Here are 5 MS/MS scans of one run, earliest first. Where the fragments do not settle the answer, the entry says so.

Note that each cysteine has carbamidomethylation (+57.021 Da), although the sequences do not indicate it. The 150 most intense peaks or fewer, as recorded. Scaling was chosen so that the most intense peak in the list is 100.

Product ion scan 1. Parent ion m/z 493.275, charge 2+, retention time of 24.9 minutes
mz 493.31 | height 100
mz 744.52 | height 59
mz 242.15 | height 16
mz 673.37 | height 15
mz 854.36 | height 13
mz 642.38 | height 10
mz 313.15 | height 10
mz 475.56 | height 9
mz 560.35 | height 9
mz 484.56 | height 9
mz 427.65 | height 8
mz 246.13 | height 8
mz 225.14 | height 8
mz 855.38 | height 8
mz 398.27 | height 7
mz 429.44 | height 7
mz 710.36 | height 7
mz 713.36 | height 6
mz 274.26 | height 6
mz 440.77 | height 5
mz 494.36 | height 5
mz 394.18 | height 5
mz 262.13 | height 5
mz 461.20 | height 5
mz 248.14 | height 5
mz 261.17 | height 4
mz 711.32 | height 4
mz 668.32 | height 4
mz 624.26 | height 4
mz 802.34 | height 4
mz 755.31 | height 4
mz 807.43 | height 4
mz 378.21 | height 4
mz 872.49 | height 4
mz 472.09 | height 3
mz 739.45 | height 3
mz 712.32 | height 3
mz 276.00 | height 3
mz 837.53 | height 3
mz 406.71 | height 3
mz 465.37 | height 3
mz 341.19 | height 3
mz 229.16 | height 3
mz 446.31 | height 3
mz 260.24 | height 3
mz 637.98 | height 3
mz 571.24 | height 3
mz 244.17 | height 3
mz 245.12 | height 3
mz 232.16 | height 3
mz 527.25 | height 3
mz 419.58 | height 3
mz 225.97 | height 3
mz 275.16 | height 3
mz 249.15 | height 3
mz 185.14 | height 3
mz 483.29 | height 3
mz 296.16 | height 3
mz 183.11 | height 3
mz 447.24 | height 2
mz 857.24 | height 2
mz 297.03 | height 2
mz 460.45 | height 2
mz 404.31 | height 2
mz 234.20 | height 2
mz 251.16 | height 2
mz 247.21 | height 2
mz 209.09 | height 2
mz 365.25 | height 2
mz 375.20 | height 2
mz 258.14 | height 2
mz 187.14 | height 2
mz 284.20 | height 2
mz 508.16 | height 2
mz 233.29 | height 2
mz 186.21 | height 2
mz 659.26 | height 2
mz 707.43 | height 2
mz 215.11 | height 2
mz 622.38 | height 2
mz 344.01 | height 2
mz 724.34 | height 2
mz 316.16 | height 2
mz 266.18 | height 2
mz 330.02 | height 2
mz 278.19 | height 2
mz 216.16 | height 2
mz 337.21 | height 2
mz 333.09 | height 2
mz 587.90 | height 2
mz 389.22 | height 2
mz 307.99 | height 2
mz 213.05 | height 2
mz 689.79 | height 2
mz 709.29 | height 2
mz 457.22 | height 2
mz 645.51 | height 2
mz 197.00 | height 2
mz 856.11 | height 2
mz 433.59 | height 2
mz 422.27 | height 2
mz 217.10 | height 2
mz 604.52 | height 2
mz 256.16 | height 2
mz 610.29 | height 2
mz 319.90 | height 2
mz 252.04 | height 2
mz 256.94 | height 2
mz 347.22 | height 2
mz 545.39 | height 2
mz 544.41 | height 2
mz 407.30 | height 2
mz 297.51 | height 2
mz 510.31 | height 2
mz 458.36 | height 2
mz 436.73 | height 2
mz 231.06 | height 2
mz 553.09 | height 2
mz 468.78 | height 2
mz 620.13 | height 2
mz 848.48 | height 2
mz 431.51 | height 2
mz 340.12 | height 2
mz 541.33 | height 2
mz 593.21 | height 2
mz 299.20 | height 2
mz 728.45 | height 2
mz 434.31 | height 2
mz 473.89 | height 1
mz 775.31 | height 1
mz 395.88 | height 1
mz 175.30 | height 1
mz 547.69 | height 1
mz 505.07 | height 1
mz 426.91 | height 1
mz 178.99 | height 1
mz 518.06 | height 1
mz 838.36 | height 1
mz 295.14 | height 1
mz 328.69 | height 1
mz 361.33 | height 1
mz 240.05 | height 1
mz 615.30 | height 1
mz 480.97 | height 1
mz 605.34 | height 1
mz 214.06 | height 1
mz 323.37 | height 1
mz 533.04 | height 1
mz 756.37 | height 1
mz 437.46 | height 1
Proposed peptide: LQALNAEAR
Confidence: firm, 99%
Other contenders: n/a
Share of listed intensity explained: 27%; Precursor neutral mass: 984.535 Da; Order not shown by the fragments: N5-A6, A8-R9
What each peak is:
246.13: y(2)+
375.20: y(3)+
560.35: y(5)+
673.37: y(6)+
744.52: y(7)+
872.49: y(8)+
242.15: b(2)+
313.15: b(3)+
854.36: y(8)-H2O+
225.14: b(2)-NH3+
295.14: b(3)-H2O+
296.16: b(3)-NH3+
398.27: a(4)+
484.56: prec-H2O++

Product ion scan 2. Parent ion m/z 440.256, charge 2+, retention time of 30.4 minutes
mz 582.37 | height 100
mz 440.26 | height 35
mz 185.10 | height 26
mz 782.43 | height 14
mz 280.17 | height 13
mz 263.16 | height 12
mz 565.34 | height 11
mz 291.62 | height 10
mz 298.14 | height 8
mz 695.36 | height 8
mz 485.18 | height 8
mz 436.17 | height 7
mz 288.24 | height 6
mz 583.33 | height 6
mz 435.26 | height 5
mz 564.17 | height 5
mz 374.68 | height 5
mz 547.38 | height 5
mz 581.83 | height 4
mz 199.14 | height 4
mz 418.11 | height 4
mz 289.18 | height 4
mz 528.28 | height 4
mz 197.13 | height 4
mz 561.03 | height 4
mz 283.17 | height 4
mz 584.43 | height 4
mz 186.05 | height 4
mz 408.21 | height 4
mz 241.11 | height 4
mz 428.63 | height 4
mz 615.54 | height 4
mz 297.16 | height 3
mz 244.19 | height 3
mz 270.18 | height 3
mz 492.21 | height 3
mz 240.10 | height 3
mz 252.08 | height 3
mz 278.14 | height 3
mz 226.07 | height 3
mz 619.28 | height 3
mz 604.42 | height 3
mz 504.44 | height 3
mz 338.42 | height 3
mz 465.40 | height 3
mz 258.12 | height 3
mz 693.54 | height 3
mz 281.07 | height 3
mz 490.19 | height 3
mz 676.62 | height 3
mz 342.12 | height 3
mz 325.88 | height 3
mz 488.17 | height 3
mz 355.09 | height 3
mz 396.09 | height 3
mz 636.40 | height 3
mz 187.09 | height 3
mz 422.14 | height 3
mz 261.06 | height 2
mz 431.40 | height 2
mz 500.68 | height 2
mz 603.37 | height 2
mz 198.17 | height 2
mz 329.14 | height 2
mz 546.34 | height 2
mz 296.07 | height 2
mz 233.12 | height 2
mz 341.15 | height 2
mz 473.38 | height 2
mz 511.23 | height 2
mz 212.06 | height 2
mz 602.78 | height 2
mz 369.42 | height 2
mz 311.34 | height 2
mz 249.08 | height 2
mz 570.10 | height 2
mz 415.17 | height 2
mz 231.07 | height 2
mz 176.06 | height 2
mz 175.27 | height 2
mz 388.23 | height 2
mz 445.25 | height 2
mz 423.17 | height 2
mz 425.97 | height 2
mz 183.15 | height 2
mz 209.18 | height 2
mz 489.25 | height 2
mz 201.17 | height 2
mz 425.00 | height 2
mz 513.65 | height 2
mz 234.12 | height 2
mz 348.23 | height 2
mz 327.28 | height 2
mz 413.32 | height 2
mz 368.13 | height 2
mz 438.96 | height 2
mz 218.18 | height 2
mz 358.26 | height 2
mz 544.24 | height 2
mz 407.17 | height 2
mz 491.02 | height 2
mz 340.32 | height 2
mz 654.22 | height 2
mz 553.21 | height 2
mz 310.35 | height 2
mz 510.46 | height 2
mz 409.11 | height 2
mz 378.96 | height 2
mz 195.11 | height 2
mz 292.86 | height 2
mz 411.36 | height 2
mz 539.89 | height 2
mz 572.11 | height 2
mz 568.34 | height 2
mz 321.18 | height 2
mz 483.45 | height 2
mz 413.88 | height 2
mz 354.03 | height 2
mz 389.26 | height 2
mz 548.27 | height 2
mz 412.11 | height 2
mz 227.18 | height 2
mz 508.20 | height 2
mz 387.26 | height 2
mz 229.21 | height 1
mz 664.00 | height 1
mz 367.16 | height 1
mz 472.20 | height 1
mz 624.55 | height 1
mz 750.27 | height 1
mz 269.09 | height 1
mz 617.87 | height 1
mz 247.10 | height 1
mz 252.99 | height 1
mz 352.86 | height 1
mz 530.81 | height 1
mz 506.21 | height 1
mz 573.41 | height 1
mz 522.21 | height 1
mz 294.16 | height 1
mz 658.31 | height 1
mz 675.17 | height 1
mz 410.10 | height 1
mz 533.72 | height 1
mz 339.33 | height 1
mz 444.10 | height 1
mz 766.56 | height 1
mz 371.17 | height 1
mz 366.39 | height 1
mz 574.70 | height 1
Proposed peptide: SPLLQHGK
Confidence: fair, 70%
Other contenders: n/a
Precursor neutral mass: 878.497 Da
What each peak is:
341.15: y(3)+
582.37: y(5)+
291.62: y(5)++
695.36: y(6)+
185.10: b(2)+
298.14: b(3)+
565.34: y(5)-NH3+
280.17: b(3)-H2O+
270.18: a(3)+
583.33: y(5)+ M+1

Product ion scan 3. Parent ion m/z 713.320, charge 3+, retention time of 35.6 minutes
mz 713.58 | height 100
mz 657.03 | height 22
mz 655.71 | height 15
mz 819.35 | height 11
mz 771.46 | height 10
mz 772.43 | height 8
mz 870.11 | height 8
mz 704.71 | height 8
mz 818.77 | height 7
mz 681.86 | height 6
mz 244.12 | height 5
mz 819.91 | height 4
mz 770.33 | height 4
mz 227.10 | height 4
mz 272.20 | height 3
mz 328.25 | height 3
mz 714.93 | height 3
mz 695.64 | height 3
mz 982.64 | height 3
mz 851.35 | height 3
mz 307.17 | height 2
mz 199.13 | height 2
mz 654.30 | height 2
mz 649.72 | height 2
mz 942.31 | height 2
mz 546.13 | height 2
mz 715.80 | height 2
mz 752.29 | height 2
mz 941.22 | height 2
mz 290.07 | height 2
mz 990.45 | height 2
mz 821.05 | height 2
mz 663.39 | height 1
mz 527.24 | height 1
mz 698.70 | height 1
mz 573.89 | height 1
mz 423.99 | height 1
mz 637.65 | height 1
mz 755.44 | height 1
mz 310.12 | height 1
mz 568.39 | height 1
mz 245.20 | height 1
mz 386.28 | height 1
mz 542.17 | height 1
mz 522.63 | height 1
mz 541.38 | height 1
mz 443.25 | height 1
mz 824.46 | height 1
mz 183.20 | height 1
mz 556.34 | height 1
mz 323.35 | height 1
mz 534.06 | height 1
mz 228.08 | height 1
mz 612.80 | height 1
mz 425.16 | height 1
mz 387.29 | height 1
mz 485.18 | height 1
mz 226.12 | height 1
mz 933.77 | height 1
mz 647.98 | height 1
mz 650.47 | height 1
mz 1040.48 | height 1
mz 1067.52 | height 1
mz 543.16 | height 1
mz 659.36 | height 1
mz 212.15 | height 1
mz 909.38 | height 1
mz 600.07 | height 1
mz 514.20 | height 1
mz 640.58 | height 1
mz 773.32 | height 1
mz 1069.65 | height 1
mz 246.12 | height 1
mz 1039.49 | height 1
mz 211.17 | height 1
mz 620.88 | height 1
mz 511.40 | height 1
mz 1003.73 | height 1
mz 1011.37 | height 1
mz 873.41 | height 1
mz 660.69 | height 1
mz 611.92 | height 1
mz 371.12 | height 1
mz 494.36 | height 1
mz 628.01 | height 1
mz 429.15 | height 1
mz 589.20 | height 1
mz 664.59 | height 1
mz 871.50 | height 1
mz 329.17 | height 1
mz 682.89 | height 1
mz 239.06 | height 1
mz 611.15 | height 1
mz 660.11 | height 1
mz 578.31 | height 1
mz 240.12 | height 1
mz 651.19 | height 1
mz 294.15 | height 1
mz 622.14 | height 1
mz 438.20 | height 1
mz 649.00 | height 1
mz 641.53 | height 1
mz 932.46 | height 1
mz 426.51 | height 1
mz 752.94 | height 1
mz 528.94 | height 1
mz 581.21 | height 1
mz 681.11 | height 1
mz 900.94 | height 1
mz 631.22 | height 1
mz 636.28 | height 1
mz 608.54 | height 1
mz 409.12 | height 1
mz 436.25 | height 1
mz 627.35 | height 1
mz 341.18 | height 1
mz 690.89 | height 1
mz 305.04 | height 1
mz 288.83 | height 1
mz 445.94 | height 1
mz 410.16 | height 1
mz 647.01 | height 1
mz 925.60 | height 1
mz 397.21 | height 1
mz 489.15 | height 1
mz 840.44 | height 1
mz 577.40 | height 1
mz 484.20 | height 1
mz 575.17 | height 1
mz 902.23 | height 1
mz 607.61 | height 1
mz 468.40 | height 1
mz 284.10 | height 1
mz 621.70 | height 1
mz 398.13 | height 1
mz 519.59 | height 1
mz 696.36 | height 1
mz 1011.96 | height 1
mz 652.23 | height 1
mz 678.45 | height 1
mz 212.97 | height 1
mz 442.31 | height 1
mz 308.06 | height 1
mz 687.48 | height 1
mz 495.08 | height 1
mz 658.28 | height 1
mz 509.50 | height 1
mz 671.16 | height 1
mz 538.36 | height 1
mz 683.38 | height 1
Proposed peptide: SSPETPPQDSTCVDDIHPR
Confidence: good, 90%
Other contenders: n/a
Share of listed intensity explained: 11%; Precursor neutral mass: 2136.938 Da; Order not shown by the fragments: P3-T5, D9-C12, D14-R19
What each peak is:
752.29: y(6)+
851.35: y(7)+
770.33: y(13)++
819.35: y(14)++
655.71: y(17)+++
696.36: b(7)+
824.46: b(8)+
244.12: a(3)+

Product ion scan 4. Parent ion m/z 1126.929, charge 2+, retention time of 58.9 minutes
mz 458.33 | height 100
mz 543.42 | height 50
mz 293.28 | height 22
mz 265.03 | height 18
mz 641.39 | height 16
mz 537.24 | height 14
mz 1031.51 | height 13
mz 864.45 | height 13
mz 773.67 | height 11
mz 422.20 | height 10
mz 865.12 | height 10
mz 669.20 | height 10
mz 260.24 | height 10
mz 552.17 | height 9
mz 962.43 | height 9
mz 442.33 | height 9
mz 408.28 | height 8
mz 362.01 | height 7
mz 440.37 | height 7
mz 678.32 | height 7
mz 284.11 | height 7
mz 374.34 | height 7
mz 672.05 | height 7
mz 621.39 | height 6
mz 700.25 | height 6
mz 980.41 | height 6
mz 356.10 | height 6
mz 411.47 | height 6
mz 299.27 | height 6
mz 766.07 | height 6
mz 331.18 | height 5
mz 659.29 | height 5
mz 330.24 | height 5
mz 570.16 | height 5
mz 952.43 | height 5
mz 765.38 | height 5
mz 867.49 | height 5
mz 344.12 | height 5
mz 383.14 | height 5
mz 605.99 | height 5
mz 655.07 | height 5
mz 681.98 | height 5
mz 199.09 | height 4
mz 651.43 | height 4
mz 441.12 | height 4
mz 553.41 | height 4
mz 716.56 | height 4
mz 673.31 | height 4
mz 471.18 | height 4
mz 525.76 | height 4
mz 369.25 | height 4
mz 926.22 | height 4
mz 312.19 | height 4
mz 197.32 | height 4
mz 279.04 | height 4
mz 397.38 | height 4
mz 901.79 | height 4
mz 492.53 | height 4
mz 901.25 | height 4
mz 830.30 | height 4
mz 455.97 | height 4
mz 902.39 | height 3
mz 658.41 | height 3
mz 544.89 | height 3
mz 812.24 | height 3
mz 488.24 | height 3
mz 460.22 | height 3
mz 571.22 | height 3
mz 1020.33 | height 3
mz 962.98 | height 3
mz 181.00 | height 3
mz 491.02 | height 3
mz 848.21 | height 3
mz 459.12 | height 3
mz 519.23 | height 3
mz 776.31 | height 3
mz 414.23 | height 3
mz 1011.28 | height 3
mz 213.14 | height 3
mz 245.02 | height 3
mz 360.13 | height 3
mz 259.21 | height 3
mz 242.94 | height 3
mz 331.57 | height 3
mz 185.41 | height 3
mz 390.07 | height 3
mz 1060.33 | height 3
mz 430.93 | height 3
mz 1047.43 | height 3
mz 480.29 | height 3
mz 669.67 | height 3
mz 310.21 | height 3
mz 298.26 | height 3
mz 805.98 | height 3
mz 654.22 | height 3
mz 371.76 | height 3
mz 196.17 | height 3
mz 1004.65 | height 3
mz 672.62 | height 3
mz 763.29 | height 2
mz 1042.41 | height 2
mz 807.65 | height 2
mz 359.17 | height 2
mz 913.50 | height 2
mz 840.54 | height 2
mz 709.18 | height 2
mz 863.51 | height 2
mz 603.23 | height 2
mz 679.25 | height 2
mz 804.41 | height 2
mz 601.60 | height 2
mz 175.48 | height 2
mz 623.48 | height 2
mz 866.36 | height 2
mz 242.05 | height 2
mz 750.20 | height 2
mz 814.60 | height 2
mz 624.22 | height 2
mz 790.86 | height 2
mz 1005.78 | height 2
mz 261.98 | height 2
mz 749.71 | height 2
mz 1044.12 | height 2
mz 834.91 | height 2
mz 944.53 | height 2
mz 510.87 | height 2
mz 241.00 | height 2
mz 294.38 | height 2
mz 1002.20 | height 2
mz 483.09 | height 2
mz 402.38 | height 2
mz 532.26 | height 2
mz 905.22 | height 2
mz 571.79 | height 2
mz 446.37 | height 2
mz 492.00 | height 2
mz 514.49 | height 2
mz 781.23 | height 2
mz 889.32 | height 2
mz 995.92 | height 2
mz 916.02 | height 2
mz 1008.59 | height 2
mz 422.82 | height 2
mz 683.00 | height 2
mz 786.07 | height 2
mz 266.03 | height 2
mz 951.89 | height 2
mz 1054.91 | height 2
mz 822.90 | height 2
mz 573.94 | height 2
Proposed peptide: YEEDYYEDDEEDDPDALK
Confidence: firm, 99%
Other contenders: n/a
Share of listed intensity explained: 22%; Precursor neutral mass: 2251.843 Da; Order not shown by the fragments: Y1-E2, Y6-D9, E10-D12, D15-A16, L17-K18
What each peak is:
260.24: y(2)+
446.37: y(4)+
543.42: y(5)+
658.41: y(6)+
1031.51: y(9)+
293.28: b(2)+
422.20: b(3)+
537.24: b(4)+
700.25: b(5)+
641.39: y(6)-NH3+
519.23: b(4)-H2O+
265.03: a(2)+

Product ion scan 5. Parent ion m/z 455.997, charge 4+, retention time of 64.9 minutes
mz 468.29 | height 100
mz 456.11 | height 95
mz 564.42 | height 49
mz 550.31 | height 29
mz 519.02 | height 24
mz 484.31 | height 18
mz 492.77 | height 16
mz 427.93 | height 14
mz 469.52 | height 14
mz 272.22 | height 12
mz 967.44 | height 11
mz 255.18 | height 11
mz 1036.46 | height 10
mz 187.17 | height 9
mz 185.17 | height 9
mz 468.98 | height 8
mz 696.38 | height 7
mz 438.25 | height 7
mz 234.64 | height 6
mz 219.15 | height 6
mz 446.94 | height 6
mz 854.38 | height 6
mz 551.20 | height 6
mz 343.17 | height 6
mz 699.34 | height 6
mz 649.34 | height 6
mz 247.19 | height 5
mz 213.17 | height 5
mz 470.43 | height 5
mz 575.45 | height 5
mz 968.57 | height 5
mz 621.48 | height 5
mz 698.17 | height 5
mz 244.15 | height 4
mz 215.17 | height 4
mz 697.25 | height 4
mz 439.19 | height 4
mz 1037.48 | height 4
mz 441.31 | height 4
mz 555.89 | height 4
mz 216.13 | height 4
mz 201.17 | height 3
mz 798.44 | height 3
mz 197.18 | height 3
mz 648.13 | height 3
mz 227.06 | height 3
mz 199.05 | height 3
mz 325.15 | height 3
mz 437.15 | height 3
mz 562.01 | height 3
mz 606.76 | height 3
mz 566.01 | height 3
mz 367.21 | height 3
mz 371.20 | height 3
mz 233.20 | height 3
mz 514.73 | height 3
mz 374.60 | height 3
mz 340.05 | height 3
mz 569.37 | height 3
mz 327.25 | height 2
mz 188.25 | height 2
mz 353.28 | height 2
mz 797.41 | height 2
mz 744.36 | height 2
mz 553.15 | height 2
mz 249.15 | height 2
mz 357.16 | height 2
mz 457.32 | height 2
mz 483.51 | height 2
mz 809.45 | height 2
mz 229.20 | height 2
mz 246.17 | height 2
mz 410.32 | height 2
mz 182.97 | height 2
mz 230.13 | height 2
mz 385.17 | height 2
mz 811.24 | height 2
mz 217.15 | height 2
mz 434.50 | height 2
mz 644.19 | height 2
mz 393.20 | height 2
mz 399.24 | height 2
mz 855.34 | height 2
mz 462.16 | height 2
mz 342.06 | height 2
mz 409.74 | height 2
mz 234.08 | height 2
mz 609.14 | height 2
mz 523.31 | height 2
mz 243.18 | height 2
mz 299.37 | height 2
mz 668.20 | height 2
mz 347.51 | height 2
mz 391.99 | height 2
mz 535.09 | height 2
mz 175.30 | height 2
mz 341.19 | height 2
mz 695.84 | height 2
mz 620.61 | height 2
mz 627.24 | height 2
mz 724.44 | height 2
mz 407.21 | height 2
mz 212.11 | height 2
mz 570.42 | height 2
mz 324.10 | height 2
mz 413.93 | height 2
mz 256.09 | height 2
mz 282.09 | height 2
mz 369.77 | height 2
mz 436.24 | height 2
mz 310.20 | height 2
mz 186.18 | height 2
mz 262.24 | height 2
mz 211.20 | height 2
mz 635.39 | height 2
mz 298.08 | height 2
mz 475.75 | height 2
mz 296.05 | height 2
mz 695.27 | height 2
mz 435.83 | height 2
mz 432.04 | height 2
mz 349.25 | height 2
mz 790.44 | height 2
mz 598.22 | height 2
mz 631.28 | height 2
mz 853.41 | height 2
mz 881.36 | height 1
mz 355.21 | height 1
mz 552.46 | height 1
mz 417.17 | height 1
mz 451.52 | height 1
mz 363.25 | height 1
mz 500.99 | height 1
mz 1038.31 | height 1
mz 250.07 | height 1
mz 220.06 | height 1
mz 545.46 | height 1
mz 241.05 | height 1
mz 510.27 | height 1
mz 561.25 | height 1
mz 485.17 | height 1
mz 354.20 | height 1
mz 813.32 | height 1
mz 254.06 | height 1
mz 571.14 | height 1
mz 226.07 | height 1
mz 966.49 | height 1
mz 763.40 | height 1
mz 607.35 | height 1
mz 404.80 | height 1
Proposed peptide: VFFHHGELCIIPVPR
Confidence: firm, 99%
Other contenders: n/a
Share of listed intensity explained: 30%; Precursor neutral mass: 1819.959 Da; Order not shown by the fragments: V1-F2, F3-L8, P14-R15
What each peak is:
272.22: y(2)+
371.20: y(3)+
468.29: y(4)+
247.19: b(2)+
967.44: b(8)+
564.42: b(9)++
255.18: y(2)-NH3+
219.15: a(2)+
427.93: y(7)++ or b(7)++
484.31: y(8)++ or b(8)++
968.57: b(8)+ M+1

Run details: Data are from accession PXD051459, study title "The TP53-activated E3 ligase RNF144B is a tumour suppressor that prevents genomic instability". Biological source: Mus musculus. The study asks which proteins the TP53 target E3 ubiquitin ligase RNF144B controls during suppression of transformation. Oncogene-expressing (E1A and HRas G12V) mouse embryonic fibroblasts carrying a control shRNA against Renilla luciferase or an shRNA against Rnf144b were compared by label-free steady-state proteomics in three biological replicates each. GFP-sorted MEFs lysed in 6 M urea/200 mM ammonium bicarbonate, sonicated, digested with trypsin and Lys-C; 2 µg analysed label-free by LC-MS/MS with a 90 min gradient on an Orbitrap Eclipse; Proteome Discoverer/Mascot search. Sample details: material: oncogene-expressing (E1A, HRas G12V) mouse embryonic fibroblasts; genotype: control shRNA (Renilla); medium: DMEM with 10% FBS. Digestion was done with trypsin. Instrument: Orbitrap Eclipse, HCD. The fragment scans are low resolution (about ±0.5 m/z).